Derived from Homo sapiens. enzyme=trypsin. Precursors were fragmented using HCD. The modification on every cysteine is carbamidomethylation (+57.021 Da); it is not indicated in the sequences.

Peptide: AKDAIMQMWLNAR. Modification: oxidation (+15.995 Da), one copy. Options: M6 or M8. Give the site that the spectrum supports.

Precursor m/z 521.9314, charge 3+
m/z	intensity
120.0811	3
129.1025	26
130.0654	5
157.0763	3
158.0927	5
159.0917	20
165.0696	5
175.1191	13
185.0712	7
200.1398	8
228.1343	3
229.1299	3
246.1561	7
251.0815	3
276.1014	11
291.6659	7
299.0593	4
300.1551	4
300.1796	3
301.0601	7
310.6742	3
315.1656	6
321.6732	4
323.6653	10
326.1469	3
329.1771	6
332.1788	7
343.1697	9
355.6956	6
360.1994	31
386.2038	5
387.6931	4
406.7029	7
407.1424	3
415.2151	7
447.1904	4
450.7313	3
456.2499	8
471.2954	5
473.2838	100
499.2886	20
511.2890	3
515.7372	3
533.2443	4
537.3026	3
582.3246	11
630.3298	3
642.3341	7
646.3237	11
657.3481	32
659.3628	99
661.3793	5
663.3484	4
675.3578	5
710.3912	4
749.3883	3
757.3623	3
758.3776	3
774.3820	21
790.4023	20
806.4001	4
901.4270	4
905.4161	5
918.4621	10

M6 accounts for b_6 at 646.3237, b_7 at 774.3820 and y_6 at 790.4023, which M8 cannot do. The modification is located at M6, i.e. AKDAIM(+15.99)QMWLNAR.

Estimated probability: 98%
Fragment matches: 175.1191 -> y_1; 246.1561 -> y_2; 360.1994 -> y_3; 473.2838 -> y_4; 659.3628 -> y_5; 790.4023 -> y_6; 918.4621 -> y_7; 200.1398 -> b_2; 315.1656 -> b_3; 386.2038 -> b_4; 499.2886 -> b_5; 646.3237 -> b_6; 323.6653 -> b_6++; 774.3820 -> b_7; 387.6931 -> b_7++; 905.4161 -> b_8; 158.0927 -> y_1-NH3; 229.1299 -> y_2-NH3; 343.1697 -> y_3-NH3; 642.3341 -> y_5-NH3; 321.6732 -> y_5-NH3++; 901.4270 -> y_7-NH3; 582.3246 -> b_6-CH4SO; 757.3623 -> b_7-NH3; 471.2954 -> a_5; 228.1343 -> int LN; 276.1014 -> int M(+15.99)Q; 300.1551 -> int DAI; 407.1424 -> int M(+15.99)QM; 447.1904 -> int DAIM(+15.99); 159.0917 -> imm W